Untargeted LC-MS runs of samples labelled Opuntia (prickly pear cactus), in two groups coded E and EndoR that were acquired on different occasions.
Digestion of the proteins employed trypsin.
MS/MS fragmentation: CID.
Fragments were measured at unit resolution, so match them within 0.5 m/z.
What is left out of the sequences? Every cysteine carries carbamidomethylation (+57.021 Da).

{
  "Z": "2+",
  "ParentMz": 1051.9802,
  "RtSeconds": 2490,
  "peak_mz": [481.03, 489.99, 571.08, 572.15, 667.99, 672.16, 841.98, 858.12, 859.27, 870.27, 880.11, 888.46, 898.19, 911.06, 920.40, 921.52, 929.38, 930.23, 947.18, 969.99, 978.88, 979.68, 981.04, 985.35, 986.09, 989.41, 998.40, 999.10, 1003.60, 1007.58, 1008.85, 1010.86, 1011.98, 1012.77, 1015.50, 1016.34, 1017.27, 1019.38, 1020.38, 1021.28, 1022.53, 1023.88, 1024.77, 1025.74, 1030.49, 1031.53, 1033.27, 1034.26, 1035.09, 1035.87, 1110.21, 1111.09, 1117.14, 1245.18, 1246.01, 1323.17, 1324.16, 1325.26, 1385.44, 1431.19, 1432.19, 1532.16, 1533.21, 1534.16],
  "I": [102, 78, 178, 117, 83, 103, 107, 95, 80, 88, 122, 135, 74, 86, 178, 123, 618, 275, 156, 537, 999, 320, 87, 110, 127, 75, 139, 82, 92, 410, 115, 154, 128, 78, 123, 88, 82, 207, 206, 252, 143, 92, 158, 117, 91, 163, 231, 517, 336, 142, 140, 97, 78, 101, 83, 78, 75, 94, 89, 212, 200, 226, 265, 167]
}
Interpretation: LDRPADETM[+15.9949]AEGETPEVVGA
Reliability: probable
Modified residues: oxidation on M9
Chemical formula: C86H139N23O36S
Share of listed intensity explained: 30%
Backbone bonds with an ion: 8 of 19
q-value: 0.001
Order not fixed by the main ion series: L1-D6, E7-T8, M9-E11, G12-E13, P15-V17
Fragment annotation:
y_6+: 571.08
y_7+: 672.16
y_9+: 858.12
b_6+: 667.99
b_8+: 898.19
b_11+: 1245.18
b_13+: 1431.19
b_17++: 929.38
b_18++: 978.88
b_19++: 1007.58
b_8-H2O+: 880.11
b_11+ M+1: 1246.01
b_13+ M+1: 1432.19